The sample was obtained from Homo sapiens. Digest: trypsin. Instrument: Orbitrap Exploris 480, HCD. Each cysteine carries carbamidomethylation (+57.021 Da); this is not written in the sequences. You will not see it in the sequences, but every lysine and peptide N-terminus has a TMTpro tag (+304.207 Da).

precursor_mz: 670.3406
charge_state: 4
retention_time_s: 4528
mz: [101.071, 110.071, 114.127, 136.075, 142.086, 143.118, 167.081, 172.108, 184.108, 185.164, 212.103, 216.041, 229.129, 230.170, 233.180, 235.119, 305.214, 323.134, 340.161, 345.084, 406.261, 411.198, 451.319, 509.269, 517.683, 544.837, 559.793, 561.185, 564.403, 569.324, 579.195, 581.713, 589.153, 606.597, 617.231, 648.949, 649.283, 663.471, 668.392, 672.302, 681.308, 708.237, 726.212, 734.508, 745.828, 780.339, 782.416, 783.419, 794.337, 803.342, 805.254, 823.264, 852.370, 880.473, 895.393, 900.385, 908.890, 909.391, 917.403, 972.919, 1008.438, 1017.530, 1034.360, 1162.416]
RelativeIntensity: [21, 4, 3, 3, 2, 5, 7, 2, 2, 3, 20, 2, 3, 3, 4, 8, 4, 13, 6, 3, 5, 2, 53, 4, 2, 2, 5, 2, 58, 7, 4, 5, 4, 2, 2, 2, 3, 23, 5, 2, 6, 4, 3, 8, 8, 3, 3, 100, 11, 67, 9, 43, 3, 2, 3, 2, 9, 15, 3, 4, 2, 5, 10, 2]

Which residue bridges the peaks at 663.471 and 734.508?
The gap is 71.037, which matches alanine (A), residue mass 71.037.

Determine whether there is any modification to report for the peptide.
Yes, specifically phosphorylation on Y8.

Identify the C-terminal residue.
K (lysine).

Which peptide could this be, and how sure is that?
TYVDPHTY[Phospho]EDPNQAVLK, 0.99

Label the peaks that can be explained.
451.319: y1; 564.403: y2; 663.471: y3; 734.508: y4; 406.261: b1; 569.324: b2; 668.392: b3; 783.419: b4; 880.473: b5; 1017.530: b6; 509.269: b6²⁺; 559.793: b7²⁺; 681.308: b8²⁺; 745.828: b9²⁺; 803.342: b10²⁺; 908.890: b12²⁺; 972.919: b13²⁺; 1008.438: b14²⁺; 672.302: b8-H2O²⁺; 794.337: b10-H2O²⁺; 900.385: b12-NH3²⁺; 184.108: internal-PN-CO; 212.103: internal-PN; 235.119: internal-PH; 340.161: internal-PNQ; 345.084: internal-TY[Phospho]; 411.198: internal-PNQA; 579.195: internal-PHTY[Phospho]; 589.153: internal-TY[Phospho]ED; 708.237: internal-PHTY[Phospho]E; 823.264: internal-PHTY[Phospho]ED; 101.071: immonium Q; 110.071: immonium H; 136.075: immonium Y; 216.041: immonium Y(ph); 305.214: cleaved tag; 909.391: b12²⁺ 13C